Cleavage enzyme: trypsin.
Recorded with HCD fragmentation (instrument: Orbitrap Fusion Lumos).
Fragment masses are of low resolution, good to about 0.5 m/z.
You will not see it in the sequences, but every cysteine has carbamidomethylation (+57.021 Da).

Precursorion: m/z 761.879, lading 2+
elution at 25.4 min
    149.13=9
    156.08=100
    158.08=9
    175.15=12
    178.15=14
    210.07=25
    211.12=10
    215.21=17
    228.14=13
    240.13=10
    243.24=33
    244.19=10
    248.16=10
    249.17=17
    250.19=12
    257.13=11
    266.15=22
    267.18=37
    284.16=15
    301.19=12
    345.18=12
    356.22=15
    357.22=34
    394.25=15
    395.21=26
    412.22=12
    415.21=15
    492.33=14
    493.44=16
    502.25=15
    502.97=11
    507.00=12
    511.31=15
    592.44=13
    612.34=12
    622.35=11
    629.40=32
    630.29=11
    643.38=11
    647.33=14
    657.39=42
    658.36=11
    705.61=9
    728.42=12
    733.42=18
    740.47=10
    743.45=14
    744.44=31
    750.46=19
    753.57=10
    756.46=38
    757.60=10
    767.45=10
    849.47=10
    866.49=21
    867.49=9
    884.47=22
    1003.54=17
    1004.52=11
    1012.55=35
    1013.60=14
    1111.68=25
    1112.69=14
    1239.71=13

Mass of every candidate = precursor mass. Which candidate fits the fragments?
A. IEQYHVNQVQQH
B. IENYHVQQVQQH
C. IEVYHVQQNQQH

B. Matching the b and y ions to the spectrum gives 12 for A, 18 for B and 7 for C.

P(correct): 99%
Explained peaks: 156.08 is y1, 215.21 is a2, 243.24 is b2, 266.15 is y2-H2O, 267.18 is y2-NH3, 284.16 is y2, 357.22 is b3, 394.25 is y3-H2O, 395.21 is y3-NH3, 412.22 is y3, 492.33 is a4, 502.25 is b4-H2O, 511.31 is y4, 622.35 is y5-NH3, 629.40 is a5, 657.39 is b5, 658.36 is b5 iso1, 705.61 is y11^2+, 728.42 is a6, 756.46 is b6, 757.60 is b6 iso1, 767.45 is y6, 849.47 is y7-NH3, 866.49 is y7, 867.49 is y7 iso1, 884.47 is b7, 1003.54 is y8, 1004.52 is y8 iso1, 1012.55 is b8, 1013.60 is b8 iso1, 1111.68 is b9, 1112.69 is b9 iso1, 1239.71 is b10